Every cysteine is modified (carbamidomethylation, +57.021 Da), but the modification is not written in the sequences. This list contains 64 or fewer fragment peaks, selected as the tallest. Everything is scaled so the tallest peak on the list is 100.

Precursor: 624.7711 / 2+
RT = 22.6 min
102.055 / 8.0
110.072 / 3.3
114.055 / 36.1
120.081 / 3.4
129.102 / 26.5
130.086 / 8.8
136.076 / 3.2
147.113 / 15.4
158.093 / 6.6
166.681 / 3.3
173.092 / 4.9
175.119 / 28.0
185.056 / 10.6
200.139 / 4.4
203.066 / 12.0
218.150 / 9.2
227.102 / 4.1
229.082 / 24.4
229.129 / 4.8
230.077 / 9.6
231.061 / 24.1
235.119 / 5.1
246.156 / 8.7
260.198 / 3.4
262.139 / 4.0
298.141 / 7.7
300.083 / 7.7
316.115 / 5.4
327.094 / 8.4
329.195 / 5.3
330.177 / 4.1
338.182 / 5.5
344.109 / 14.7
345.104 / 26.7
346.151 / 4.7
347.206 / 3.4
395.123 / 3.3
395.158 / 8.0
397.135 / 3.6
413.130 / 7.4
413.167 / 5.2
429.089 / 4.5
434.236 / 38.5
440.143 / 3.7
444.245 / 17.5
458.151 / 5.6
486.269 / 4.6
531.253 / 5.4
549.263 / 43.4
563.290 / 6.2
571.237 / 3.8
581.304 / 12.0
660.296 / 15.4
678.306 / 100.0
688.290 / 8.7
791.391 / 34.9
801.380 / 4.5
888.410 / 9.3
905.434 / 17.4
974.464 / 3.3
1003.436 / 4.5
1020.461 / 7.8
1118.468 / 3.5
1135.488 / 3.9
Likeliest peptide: [+42.0106]-ADDNIEDSTAR
Probability correct: 99%
PTMs: acetylation on the N-terminus
Theoretical neutral mass: 1247.5266 Da
Precursor mass error: +0.8 ppm
Explained intensity: 71%
Cleavages seen: 10 of 10
Protein match: Kelch-like protein 4 (KLHL4, Q9C0H6)
Species: Homo sapiens
Marked peaks: y1 +R (175.119), y2 +A (246.156), y3 +T (347.206), y4 +S (434.236), y5 +D (549.263), y6 +E (678.306), y7 +I (791.391), y8 +N (905.434), y9 +D (1020.461), y10 +D (1135.488), b1 +[+42.0106]-A (114.055), b2 +D (229.082), b3 +D (344.109), b4 +N (458.151), b5 +I (571.237), y1-NH3 (158.093), y2-NH3 (229.129), y3-H2O (329.195), y3-NH3 (330.177), y5-H2O (531.253), y6-H2O (660.296), y8-NH3 (888.410), y9-NH3 (1003.436), y10-NH3 (1118.468), b4-H2O (440.143), a3 (316.115), internal TA (173.092), internal DS-H2O (185.056), internal DS (203.066), internal DN (230.077), internal DD (231.061), internal DDN (345.104), Imm-E (102.055)

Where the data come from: The sample originates from Homo sapiens. Acquired with HCD fragmentation.